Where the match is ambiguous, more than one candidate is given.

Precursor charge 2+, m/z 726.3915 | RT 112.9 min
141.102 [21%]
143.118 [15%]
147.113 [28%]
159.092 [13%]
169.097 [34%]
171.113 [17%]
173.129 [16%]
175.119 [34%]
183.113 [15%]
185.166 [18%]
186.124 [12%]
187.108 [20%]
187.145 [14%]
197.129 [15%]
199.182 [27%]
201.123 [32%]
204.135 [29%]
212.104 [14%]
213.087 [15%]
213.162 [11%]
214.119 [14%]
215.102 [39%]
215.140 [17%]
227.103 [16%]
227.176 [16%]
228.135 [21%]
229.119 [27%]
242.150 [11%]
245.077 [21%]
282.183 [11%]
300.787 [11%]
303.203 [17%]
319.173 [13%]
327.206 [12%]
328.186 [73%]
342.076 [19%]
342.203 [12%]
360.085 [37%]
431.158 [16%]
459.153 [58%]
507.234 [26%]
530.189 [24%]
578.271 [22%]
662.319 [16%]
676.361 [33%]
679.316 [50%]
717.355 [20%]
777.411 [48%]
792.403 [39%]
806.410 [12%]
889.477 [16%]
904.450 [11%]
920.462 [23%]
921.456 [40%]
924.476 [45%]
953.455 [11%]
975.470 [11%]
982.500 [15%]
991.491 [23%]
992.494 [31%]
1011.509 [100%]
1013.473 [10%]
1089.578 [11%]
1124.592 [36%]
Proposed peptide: VN(deam)LLSFTGSTQVGK, 98%
Modifications: deamidation on N2; Elemental formula: C64H106N16O22; Monoisotopic mass: 1450.7668 Da; Backbone bonds with an ion: 10 of 13; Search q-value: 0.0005; Protein's organism: Rattus norvegicus; Residues the ladder does not order: V1-N2, G8-S9, T10-Q11
Assigned peaks: 147.113 (y1), 186.124 (y2-H2O), 187.108 (a2), 204.135 (y2), 215.102 (b2), 303.203 (y3), 328.186 (b3), 342.203 (int(N(deam)LL)), 676.361 (y7), 777.411 (y8), 920.462 (b9), 924.476 (y9), 1011.509 (y10), 1124.592 (y11)

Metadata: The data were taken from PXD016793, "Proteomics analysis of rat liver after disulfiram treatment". Source species: Rattus norvegicus. Experimental condition: strain: Sprague-Dawley; material: liver; treatment: none (standard diet alone); dose: 0 mg/kg body weight; medium: standard diet; time: 12 weeks. Digest: trypsin. Acquisition details: instrument Q Exactive, fragmentation HCD.